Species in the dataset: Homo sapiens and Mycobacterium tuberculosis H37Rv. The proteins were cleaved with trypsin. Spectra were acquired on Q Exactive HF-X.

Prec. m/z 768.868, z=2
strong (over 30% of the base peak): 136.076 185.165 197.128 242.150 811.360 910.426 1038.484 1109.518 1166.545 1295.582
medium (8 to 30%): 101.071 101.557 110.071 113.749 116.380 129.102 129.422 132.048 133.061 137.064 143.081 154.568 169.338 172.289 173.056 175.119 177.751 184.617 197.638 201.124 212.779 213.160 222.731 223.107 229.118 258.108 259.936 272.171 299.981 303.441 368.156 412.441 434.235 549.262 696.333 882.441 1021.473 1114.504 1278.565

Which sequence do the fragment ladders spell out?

The precursor sits at m/z 768.868 with charge 2+, so the neutral mass is 1535.721 Da.

The y ions, taken from the C-terminus, build up from water plus a proton (19.018):
y1 175.119: +156.101 = R
y ion 434.235: +259.116 = possibly C(+57.02) + V, or K + M, or M + Q (order not shown)
y ion 549.262: +115.027 = D
y ion 696.333: +147.071 = F
y ion 811.360: +115.027 = D
y ion 910.426: +99.066 = V
y ion 1038.484: +128.058 = Q
y ion 1109.518: +71.034 = A
y ion 1166.545: +57.027 = G
y ion 1295.582: +129.037 = E
Gap between the last y ion and the whole peptide (MH+): 241.15 = possibly L/I + Q (order not shown)

The b series is read from the N-terminus and starts from a proton (1.007):
b2 143.081: +142.074 = maybe A + A
b3 242.150: +99.069 = V

Reading, N- to C-terminus: [142.074 Da]VEGAQVDFD[259.116 Da]R (unresolved stretches are given as masses).

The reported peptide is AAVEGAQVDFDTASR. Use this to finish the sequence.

The gap of 142.074 is AA, calculated 142.074.
The gap of 259.116 is TAS, calculated 259.117.
Calculated mass 1535.722 Da; observed 1535.721 Da.

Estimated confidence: very strong
Marked peaks: imm Q (101.07), b2 (143.08), y1 (175.12), internal VE-CO (201.12), internal VE (229.12), b3 (242.15), internal EGA (258.11), y4 (434.24), y5 (549.26), y6 (696.33), y7 (811.36), y8 (910.43), y9 (1038.48), y10 (1109.52), y11 (1166.55), y12-NH3 (1278.57), y12 (1295.58)